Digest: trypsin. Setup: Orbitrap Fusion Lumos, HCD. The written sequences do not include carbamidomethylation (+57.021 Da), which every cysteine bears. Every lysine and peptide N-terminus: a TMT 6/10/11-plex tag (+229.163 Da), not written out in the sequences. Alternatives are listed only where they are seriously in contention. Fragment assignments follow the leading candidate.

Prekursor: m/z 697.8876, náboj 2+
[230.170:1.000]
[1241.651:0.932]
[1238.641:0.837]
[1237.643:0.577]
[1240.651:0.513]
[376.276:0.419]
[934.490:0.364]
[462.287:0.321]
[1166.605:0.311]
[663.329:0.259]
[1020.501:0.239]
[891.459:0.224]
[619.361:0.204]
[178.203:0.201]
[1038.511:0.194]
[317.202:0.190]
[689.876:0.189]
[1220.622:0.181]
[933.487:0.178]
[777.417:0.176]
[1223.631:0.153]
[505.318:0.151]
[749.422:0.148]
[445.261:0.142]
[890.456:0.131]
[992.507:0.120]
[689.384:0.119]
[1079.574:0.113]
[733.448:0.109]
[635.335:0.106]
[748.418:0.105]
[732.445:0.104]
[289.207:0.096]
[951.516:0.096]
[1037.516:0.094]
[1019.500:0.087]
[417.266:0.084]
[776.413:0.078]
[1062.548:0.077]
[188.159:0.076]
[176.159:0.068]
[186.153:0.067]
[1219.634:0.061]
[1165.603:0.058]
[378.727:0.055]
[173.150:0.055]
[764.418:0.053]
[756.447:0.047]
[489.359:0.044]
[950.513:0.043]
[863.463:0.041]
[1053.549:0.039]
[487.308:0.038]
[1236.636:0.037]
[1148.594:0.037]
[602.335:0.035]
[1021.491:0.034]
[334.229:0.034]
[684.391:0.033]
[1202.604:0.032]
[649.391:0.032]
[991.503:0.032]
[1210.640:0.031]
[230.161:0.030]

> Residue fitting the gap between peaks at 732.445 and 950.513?
The spacing of 218.068 matches tryptophan (W) with dioxidation, whose residue mass is 218.069.

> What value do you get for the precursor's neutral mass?
1393.761 Da, the result of (m/z minus 1.00728) times 2.

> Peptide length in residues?
It has 7 residues.

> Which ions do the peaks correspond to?
376.276 (y1), 505.318 (y2), 619.361 (y3), 732.445 (y4), 950.513 (y5), 317.202 (b1), 445.261 (b2), 663.329 (b3), 776.413 (b4), 890.456 (b5), 1019.500 (b6), 487.308 (y2-H2O), 602.335 (y3-NH3), 933.487 (y5-NH3), 289.207 (a1), 417.266 (a2), 635.335 (a3), 748.418 (a4), 991.503 (a6), 230.170 (cleaved tag)

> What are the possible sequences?
SQW[Dioxidation]LNEK (fairly confident)

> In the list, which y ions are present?
y1, y2, y3, y4 and y5.